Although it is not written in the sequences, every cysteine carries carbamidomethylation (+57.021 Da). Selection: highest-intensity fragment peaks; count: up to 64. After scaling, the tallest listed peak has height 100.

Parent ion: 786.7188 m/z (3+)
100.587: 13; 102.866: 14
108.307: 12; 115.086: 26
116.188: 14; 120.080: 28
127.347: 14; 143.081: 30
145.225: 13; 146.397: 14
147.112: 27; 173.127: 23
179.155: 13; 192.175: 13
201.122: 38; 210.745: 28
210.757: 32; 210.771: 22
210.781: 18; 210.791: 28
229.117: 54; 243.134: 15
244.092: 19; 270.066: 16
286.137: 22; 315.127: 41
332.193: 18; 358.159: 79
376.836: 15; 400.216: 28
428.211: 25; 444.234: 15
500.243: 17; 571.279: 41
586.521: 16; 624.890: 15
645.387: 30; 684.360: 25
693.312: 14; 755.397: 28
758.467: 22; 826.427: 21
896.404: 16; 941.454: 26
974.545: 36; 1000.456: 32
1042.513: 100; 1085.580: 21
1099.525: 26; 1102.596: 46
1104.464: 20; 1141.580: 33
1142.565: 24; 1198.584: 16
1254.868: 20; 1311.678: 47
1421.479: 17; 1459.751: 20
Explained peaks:
ion	m/z
y_1 +K	147.112
y_4 +SEH	500.243
y_5 +A	571.279
y_6 +I	684.360
y_7 +A	755.397
y_8 +A	826.427
y_9 +D	941.454
y_10 +T	1042.513
y_11 +V	1141.580
y_13 +GL	1311.678
b_2 +AA	143.081
b_4 +DG	315.127
b_5 +I	428.211
b_11	1104.464
y_21-H2O²⁺	1099.525
a_2	115.086
a_5	400.216
internal ADG	244.092
internal DGI	286.137
internal DIE	358.159
imm(F)	120.080
Match: AADGIDDIEFGLVTDAAIASEHK
Match probability: 99%
PTMs: none | Monoisotopic mass: 2357.1387 Da | Precursor error: -1.7 ppm | Matched intensity: 47% | Cleavages seen: 14 of 22 | Measured neutral mass: 2357.135 Da | Termini: one end was not made by the enzyme

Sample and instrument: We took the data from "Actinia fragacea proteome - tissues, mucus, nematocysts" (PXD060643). Source species: Actinia fragacea. SDT lysis with sonication (tissues homogenised), FASP with trypsin digestion, C18 desalting; nano-LC-MS/MS on PepMap C18 column, Q Exactive HF, positive mode, data-dependent top-15 acquisition. Sample details: extract: SDT buffer protein extract, trypsin digest. The enzyme used for digestion was trypsin. Acquired on Q Exactive HF.